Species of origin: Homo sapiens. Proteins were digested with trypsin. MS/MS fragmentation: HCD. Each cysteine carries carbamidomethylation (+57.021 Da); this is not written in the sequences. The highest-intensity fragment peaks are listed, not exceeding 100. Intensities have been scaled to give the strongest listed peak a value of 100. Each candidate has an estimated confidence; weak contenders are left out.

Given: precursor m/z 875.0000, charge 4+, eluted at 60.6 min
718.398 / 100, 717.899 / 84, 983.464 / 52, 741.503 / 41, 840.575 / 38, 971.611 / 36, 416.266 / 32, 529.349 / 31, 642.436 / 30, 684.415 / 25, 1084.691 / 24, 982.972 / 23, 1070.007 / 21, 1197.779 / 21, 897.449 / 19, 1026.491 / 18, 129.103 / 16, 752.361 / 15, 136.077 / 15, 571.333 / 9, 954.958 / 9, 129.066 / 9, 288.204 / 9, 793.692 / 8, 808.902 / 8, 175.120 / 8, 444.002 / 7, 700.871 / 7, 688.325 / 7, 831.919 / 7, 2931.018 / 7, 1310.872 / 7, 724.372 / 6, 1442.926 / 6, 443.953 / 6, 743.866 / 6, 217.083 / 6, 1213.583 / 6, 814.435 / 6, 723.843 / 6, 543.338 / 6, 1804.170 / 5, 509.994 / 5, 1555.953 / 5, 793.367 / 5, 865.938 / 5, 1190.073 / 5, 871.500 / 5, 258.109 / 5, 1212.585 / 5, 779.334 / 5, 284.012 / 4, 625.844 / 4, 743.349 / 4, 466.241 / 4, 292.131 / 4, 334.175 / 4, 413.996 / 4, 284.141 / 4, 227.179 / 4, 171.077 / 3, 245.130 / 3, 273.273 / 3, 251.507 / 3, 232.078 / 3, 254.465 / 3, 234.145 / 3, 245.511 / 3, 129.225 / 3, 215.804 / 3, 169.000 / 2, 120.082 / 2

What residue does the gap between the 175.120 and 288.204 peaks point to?
Delta = 113.084; match: leucine or isoleucine (L/I) (residue mass 113.084).

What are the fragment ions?
y1 +R 175.12, y2 +L 288.20, y3 +Q 416.27, y4 +L 529.35, y5 +I 642.44, y6 +V 741.50, y7 +V 840.58, y8 +M 971.61, y9 +I 1084.69, y10 +L 1197.78, y11 +I 1310.87, b2 +TD 217.08, b11 1212.59, b12++ +Y 688.33, b13++ +A 723.84, b14++ +G 752.36, b15++ +L 808.90, b14-H2O++ 743.35, internal YAG 292.13, internal AVY 334.18, Imm-Y 136.08, b11 iso1 1213.58

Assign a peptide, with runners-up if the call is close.
TDPSETKPWAVYAGLLGGVIMILIMVVILQLR [confident, 99%]

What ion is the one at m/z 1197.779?
Peak at m/z 1197.779, assigned y10: the last 10 residues (LIMVVILQLR), charge 1+.